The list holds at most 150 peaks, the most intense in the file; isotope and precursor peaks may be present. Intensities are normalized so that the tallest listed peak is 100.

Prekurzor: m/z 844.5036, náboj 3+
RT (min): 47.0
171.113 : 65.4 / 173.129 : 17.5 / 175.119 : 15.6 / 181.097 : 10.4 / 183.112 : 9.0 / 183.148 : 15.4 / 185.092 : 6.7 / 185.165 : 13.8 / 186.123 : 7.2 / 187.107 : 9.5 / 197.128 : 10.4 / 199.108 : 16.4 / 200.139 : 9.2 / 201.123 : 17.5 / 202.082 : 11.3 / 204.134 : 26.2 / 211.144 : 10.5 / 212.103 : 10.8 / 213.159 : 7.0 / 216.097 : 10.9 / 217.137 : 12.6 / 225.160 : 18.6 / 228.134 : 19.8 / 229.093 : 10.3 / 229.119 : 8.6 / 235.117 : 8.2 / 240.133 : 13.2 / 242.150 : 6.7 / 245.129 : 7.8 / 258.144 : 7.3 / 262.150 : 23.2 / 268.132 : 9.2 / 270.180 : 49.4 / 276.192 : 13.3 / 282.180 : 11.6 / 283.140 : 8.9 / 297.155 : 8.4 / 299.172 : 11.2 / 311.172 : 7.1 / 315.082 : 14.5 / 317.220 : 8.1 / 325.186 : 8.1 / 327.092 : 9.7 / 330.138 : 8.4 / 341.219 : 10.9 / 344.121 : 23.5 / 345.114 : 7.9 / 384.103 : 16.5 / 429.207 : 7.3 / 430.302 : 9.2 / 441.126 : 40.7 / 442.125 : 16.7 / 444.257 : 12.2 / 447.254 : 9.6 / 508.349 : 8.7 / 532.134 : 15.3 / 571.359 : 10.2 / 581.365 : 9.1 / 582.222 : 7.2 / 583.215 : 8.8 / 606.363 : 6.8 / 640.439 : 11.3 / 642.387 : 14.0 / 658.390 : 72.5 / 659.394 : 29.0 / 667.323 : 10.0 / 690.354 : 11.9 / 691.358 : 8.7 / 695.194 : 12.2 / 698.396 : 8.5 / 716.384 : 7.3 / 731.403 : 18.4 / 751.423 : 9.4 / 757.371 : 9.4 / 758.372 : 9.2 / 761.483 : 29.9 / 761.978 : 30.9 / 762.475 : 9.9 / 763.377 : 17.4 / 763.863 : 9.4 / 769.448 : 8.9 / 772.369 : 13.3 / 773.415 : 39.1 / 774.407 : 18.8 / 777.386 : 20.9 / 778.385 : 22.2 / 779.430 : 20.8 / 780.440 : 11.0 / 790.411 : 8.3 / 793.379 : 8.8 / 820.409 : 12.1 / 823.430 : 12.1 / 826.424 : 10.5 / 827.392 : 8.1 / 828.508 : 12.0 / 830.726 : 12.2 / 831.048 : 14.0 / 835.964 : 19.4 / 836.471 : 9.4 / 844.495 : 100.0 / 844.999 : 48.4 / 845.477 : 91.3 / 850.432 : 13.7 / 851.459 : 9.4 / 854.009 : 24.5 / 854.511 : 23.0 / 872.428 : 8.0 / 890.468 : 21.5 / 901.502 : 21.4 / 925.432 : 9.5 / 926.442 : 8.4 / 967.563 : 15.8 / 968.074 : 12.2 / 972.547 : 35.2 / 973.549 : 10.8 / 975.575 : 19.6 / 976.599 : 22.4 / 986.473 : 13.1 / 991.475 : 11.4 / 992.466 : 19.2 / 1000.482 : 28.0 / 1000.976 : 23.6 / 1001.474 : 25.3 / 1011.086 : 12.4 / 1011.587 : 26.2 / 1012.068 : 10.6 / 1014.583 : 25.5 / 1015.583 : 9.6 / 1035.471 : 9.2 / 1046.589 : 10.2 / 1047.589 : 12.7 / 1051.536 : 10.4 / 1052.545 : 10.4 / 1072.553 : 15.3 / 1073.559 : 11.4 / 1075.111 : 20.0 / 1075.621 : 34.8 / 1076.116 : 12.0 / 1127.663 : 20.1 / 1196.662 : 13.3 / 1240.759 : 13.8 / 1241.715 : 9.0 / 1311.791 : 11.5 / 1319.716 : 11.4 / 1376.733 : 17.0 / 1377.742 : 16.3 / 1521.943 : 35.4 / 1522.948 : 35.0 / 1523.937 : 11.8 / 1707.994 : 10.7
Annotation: [(175.12, "y1 +R"), (262.15, "y2 +S"), (571.36, "y5 +PLV"), (658.39, "y6 +S"), (773.42, "y7 +N(deam)"), (901.50, "y8 +K"), (1014.58, "y9 +L"), (1127.66, "y10 +L"), (1240.76, "y11 +L"), (1311.79, "y12 +A"), (1521.94, "y14 +PL"), (761.48, "y14 2+"), (854.01, "y16 2+ +GQ"), (967.56, "y19 2+ +GGI"), (1011.09, "y20 2+ +S"), (1046.59, "y21 2+ +A"), (1075.11, "y22 2+ +G"), (171.11, "b2 +VA"), (270.18, "b3 +V"), (972.55, "b21-NH3 2+"), (844.50, "prec 3+"), (202.08, "internal SGG"), (216.10, "internal GAS"), (228.13, "internal GGI"), (242.15, "internal LGA"), (282.18, "internal PLA"), (283.14, "internal GQP"), (299.17, "internal IGQ"), (341.22, "internal AVLG"), (508.35, "internal PLALL"), (659.39, "y6 13C"), (761.98, "y14 2+ 13C"), (762.48, "y14 2+ 13C2"), (854.51, "y16 2+ 13C"), (1011.59, "y20 2+ 13C"), (1015.58, "y9 13C"), (1075.62, "y22 2+ 13C"), (1076.12, "y22 2+ 13C2"), (1522.95, "y14 13C")]
Match: VAVLGASGGIGQPLALLLKN(deam)SPLVSR
Estimated confidence: 99%
Also possible: n/a
Modifications: deamidation on N20; Monoisotopic mass: 2530.4847 Da; Share of listed intensity explained: 39%; Bonds covered: 18 of 25; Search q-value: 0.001; Order not shown by the fragments: V1-A2, G8-I10, G11-Q12, P13-L14, P22-V24

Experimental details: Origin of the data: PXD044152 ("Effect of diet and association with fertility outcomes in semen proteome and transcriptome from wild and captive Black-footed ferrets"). Organism of origin: Mustela nigripes. For digestion, trypsin was used.